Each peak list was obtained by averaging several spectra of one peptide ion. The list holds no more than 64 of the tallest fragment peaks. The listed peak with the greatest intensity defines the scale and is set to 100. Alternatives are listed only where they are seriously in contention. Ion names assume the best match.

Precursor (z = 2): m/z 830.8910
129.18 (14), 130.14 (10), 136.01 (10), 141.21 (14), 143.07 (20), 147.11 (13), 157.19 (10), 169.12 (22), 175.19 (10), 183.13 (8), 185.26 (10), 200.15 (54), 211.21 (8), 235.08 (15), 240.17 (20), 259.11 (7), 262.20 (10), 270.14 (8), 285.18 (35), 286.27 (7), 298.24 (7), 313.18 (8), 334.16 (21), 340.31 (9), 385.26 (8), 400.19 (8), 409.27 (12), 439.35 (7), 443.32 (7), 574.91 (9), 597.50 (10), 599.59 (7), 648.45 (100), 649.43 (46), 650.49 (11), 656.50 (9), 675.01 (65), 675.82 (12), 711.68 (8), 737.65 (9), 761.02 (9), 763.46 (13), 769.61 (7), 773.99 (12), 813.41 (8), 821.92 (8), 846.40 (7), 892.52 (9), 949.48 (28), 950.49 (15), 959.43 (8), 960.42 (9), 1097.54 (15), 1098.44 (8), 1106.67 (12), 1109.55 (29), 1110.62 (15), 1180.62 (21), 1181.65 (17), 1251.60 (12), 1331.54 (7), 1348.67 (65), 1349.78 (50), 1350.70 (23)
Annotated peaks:
175.19: y1 +R
262.20: y2 +S
409.27: y3 +F
648.45: y6 +PAA
763.46: y7 +D
892.52: y8 +E
949.48: y9 +G
1109.55: y10 +C[+57.0215]
1180.62: y11 +A
1251.60: y12 +A
1348.67: y13 +P
675.01: y13++
143.07: b2 +AA
200.15: b3 +G
313.18: b4 +L
769.61: b9
1181.65: b13
157.19: y1-H2O
1331.54: y13-NH3
183.13: b3-NH3
285.18: a4
821.92: precursor-H2O++
649.43: y6 iso1
950.49: y9 iso1
1349.78: y13 iso1
Suggested sequence: AAGLPAAC[+57.0215]GEDPAAFSR
Match confidence: confident, 99%
Chemical formula: C70H109N21O24S; Theoretical neutral mass: 1659.7675 Da; Share of listed intensity explained: 60%

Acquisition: The sample material stems from Zea mays. Precursor fragmentation: HCD. Low-resolution MS/MS; allow 0.5 m/z on fragment masses.